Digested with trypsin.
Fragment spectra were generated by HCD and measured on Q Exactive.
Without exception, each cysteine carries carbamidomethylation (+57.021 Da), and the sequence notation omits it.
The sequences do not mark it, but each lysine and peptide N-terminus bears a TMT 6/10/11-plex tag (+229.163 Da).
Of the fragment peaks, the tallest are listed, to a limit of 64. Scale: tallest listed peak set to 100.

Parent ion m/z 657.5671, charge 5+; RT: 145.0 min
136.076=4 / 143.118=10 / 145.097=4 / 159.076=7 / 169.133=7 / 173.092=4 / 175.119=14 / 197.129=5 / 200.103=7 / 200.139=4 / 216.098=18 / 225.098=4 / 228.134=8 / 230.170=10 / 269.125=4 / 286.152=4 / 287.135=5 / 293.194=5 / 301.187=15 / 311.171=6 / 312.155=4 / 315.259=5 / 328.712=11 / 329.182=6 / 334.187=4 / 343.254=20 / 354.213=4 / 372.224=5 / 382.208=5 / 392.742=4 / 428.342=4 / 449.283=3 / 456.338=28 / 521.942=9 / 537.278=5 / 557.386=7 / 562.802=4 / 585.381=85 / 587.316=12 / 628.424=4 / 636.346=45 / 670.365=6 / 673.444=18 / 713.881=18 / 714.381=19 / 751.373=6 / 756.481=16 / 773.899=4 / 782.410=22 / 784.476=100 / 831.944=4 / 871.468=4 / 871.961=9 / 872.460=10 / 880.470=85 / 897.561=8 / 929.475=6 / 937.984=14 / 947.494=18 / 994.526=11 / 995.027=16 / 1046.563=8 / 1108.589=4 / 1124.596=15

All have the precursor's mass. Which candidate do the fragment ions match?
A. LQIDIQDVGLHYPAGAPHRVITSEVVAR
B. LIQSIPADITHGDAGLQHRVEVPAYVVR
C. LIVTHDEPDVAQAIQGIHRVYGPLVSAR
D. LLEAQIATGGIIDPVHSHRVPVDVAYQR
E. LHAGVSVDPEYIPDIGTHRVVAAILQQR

Answer: D (LLEAQIATGGIIDPVHSHRVPVDVAYQR). Matched b and y ions per candidate: 2 for A, 3 for B, 3 for C, 20 for D and 2 for E.

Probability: 99%
Peak assignments: 784.476 = b5, 880.470 = y15++, 585.381 = b3, 636.346 = y5, 456.338 = b2, 782.410 = y13++, 343.254 = b1, 714.381 = internal PVHSHR, 947.494 = y8, 216.098 = internal TGG, 713.881 = y12++, 756.481 = a5, 995.027 = y17++ isotope, 937.984 = y16++, 175.119 = y1, 587.316 = y15+++, 994.526 = y17++, 872.460 = y15-NH3++ isotope, 230.170 = intact tag, 521.942 = y13+++, 871.961 = y15-NH3++, 897.561 = b6, 1046.563 = y9, 228.134 = internal GGI, 200.103 = internal AQ, 169.133 = internal PV-CO, 557.386 = a3, 159.076 = internal TG, 670.365 = y11++, 929.475 = y8-H2O, 329.182 = internal TGGI, 751.373 = y6, 315.259 = a1, 287.135 = internal ATGG, 197.129 = internal PV, 537.278 = y4, 773.899 = y13-NH3++, 225.098 = internal HS, 173.092 = internal AT, 831.944 = y14++, 334.187 = internal PVH, 312.155 = internal DPV, 136.076 = imm. Y, 286.152 = y2-NH3, 871.468 = y15-H2O++, 428.342 = a2, 145.097 = internal AT-CO